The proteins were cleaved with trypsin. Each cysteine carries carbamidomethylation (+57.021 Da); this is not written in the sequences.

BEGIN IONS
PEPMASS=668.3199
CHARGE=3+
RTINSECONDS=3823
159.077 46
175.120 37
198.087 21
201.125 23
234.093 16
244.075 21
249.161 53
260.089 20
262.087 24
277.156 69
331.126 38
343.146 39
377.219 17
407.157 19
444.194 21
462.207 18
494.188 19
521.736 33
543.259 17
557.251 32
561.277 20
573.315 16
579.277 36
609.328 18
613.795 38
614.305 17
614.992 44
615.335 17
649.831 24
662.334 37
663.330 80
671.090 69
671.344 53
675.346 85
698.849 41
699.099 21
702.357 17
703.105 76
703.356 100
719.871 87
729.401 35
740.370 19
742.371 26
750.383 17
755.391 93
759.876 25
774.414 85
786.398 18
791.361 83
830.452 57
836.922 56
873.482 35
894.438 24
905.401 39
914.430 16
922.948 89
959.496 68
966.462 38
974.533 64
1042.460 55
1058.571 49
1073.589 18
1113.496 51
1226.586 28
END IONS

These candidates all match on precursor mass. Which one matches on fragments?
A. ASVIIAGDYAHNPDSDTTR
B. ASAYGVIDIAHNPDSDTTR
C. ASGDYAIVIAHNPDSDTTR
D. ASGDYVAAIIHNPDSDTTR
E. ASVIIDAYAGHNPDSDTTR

Which one? C, ASGDYAIVIAHNPDSDTTR. Matching the b and y ions to the spectrum gives 12 for A, 14 for B, 21 for C, 15 for D and 10 for E.

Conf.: confident
Peaks accounted for: 175.12 y1; 377.22 y3; 579.28 y5; 791.36 y7; 905.40 y8; 1042.46 y9; 521.74 y9++; 1113.50 y10; 557.25 y10++; 1226.59 y11; 613.80 y11++; 663.33 y12++; 719.87 y13++; 755.39 y14++; 836.92 y15++; 894.44 y16++; 922.95 y17++; 966.46 y18++; 159.08 b2; 331.13 b4; 494.19 b5; 444.19 y8-H2O++; 914.43 y17-NH3++; 198.09 b3-H2O; 260.09 internal-SGD; 407.16 internal-GDYA